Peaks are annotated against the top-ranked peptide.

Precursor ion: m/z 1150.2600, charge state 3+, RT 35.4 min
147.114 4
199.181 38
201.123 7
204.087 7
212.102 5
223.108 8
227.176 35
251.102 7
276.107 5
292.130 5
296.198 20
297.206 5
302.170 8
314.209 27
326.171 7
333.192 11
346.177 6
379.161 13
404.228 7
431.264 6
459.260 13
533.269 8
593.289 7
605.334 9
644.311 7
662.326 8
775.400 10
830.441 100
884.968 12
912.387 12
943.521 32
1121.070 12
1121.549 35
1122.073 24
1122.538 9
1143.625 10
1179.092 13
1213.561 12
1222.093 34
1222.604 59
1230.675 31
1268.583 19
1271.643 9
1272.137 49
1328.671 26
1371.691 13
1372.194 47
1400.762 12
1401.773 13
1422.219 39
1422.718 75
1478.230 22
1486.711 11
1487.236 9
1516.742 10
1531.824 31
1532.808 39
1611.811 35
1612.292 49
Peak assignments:
mz,ion
147.11,y1
333.19,y2
404.23,y3
533.27,y4
830.44,y7
943.52,y8
1143.63,y10
1230.68,y11
1400.76,y13
1531.82,y14
1121.07,y20(2+)
1222.09,y22(2+)
1271.64,y23(2+)
1371.69,y25(2+)
1422.22,y26(2+)
227.18,b2
314.21,b3
605.33,b5
296.20,b3-H2O
459.26,b4-H2O
775.40,b7-H2O
199.18,a2
201.12,internal LS
223.11,internal SY-CO
251.10,internal SY
292.13,internal YQ
302.17,internal TSL
379.16,internal SYQ
1222.60,y22(2+)+i
1272.14,y23(2+)+i
1372.19,y25(2+)+i
1401.77,y13+i
1422.72,y26(2+)+i
Match: LLSYQTSLVSDGETWHVMGISSLLPSLEAWK with an M+1 precursor
Confidence: strong, 90%
Protein match: D-3-phosphoglycerate dehydrogenase (PHGDH, O43175)
Residues: 492-522
Species: Homo sapiens
Precursor neutral mass: 3447.758 Da (M+1 peak)
Residues whose order the peaks leave open: Y4-Q5, S7-L8, S10-D11, G12-V17, G19-I20, S22-L23, P25-L27

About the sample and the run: Biological source: Homo sapiens. Enzyme used for proteolysis: trypsin. The fragmentation method was HCD.